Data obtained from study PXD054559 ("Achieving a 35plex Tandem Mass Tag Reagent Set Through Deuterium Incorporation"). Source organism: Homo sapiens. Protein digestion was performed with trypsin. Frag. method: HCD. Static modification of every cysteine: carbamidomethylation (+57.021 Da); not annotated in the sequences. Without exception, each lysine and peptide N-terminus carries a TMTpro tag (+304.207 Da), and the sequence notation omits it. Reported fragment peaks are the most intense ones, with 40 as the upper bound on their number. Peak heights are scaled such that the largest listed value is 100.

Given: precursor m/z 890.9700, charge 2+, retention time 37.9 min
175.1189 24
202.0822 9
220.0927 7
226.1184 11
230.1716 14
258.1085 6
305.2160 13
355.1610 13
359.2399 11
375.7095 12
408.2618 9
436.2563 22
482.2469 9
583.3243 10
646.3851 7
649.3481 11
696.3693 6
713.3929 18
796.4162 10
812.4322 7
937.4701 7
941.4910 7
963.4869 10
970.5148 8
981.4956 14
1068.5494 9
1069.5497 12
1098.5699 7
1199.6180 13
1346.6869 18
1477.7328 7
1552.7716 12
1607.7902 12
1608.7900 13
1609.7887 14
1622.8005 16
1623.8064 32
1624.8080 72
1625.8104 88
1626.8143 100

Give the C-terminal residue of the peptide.
R, that is, arginine.

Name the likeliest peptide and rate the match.
MFTQQQPQELAR (prob. 0.99)

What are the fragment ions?
175.1189 [y1], 305.2160 [cleaved tag], 359.2399 [y3], 408.2618 [a1], 436.2563 [b1], 583.3243 [b2], 696.3693 [y6-NH3], 713.3929 [y6], 812.4322 [b4], 1068.5494 [b6]

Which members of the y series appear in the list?
y1, y3 and y6.

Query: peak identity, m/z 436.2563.
Identity of m/z 436.2563: b1 - the first residue (M), charge 1+.